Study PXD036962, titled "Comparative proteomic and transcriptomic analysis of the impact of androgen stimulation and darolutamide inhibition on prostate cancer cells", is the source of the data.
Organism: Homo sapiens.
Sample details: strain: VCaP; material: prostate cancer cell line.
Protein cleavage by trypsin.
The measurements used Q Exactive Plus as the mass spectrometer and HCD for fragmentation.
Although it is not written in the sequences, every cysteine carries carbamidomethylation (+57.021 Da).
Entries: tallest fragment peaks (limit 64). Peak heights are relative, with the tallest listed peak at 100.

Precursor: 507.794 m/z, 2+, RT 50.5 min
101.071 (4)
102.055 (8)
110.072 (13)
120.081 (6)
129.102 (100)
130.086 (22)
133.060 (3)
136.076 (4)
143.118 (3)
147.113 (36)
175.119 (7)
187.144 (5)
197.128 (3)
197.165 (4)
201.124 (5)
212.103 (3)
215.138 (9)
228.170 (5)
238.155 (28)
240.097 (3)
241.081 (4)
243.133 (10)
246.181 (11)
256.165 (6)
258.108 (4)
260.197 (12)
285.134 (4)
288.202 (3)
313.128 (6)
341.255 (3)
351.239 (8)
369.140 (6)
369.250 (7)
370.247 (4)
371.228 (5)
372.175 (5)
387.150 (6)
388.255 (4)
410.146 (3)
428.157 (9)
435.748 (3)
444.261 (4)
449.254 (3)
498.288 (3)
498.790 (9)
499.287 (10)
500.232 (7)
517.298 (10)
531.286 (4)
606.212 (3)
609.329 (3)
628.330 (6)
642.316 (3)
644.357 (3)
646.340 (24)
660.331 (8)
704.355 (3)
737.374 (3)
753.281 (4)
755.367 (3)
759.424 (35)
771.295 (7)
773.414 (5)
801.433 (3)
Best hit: (fo)-VKLEEQLK 90%
Modifications: formylation on the N-terminus
Elemental formula: C45H79N11O15
Share of listed intensity explained: 74%
Bond coverage: 7 of 7
Protein: GrpE protein homolog 1, mitochondrial (GRPEL1, Q9HAV7)
Position in protein: 65-72
Protein's organism: Homo sapiens
Neutral mass: 1013.573 Da
Residues whose order the peaks leave open: none
What each peak is: 101.071 -> Q immonium, 102.055 -> E immonium, 129.102 -> y1-H2O, 130.086 -> y1-NH3, 147.113 -> y1, 215.138 -> int(LE-CO), 228.170 -> a2, 238.155 -> b2-H2O, 240.097 -> int(EQ-H2O), 243.133 -> int(LE), 256.165 -> b2, 258.108 -> int(EQ), 260.197 -> y2, 341.255 -> a3, 351.239 -> b3-H2O, 369.140 -> int(EEQ-H2O), 369.250 -> b3, 370.247 -> y3-H2O, 371.228 -> y3-NH3, 372.175 -> int(LEE), 387.150 -> int(EEQ), 388.255 -> y3, 435.748 -> y7-NH3++, 444.261 -> y7++, 498.288 -> b4, 498.790 -> precursor-H2O++, 499.287 -> y4-H2O, 500.232 -> int(LEEQ), 517.298 -> y4, 609.329 -> b5-H2O, 628.330 -> y5-H2O, 646.340 -> y5, 759.424 -> y6